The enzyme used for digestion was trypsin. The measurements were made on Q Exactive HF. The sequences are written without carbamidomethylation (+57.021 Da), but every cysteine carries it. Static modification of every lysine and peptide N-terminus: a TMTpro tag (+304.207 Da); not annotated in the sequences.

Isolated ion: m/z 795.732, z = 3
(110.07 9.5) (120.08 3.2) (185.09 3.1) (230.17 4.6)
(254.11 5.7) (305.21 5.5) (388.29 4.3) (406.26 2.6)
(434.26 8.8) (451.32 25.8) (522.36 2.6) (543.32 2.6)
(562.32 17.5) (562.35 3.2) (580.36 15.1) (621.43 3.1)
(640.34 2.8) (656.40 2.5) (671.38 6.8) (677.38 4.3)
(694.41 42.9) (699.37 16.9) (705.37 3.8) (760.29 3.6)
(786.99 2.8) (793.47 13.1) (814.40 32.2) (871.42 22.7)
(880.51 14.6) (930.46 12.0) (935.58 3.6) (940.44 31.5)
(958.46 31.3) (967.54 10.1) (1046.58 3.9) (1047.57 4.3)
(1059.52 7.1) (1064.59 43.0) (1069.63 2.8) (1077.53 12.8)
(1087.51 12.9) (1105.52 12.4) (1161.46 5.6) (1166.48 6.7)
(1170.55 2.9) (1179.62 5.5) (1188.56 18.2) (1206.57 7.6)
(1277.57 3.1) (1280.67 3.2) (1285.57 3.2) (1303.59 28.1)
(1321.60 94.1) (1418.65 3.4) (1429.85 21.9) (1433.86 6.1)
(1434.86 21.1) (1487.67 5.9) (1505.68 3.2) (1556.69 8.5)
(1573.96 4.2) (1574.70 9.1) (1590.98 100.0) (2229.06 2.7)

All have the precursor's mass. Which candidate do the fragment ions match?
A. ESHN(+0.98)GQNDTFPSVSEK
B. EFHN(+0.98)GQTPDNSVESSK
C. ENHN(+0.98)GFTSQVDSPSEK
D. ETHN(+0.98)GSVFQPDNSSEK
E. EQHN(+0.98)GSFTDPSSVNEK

(E)
Number of matched b and y ions: 4 for A, 2 for B, 5 for C, 3 for D and 20 for E.

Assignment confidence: 99%
Annotation:
110.07 imm. H
120.08 imm. F
185.09 PS internal
305.21 intact tag
406.26 a1
434.26 b1
451.32 y1
562.32 b2
562.35 y2-H2O
580.36 y2
671.38 a3
677.38 y3-NH3
694.41 y3
699.37 b3
793.47 y4
814.40 b4
871.42 b5
880.51 y5
930.46 a6
940.44 b6-H2O
958.46 b6
967.54 y6
1046.58 y7-H2O
1047.57 y7-NH3
1064.59 y7
1077.53 a7
1087.51 b7-H2O
1105.52 b7
1179.62 y8
1188.56 b8-H2O
1206.57 b8
1280.67 y9
1303.59 b9-H2O
1321.60 b9
1418.65 b10
1487.67 b11-H2O
1505.68 b11
1574.70 b12-H2O